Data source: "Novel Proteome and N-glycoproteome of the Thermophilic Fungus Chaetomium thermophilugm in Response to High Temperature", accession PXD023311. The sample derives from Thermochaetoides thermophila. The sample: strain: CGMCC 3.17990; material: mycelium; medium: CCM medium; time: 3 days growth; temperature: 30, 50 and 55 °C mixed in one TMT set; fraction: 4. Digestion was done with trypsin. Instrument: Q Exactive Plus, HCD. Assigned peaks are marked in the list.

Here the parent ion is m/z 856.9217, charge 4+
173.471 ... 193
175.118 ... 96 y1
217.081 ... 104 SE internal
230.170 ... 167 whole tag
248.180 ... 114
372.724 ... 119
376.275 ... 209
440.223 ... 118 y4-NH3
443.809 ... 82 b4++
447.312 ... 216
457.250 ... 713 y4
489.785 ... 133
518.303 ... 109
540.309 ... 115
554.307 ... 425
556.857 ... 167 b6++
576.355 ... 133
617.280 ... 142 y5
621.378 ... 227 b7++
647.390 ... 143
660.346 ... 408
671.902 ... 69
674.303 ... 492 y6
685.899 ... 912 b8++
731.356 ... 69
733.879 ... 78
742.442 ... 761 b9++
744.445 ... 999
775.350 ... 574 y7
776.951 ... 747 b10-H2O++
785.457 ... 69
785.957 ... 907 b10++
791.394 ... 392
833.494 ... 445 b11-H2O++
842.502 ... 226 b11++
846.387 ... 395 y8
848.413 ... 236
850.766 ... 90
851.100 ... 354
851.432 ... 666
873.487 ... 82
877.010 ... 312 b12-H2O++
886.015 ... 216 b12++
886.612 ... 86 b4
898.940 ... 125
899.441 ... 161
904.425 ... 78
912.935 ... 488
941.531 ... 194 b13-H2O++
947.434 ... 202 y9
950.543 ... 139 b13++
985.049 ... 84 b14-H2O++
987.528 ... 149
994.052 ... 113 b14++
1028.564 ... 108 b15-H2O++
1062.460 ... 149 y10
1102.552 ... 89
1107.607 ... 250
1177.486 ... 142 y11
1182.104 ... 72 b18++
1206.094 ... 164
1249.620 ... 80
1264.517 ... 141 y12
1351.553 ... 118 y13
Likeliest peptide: (+229.16)-K(+229.16)VLSPEEELSLSESSSSDDTATGC(+57.02)PGQR
Match probability: 0.99
Molecular formula: C135[13C]8H236N36[15N]2O56S | Error: -4.1 ppm | Share of listed intensity explained: 57% | Backbone bonds with an ion: 21 of 27 | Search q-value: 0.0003 | Taxon: Chaetomium thermophilum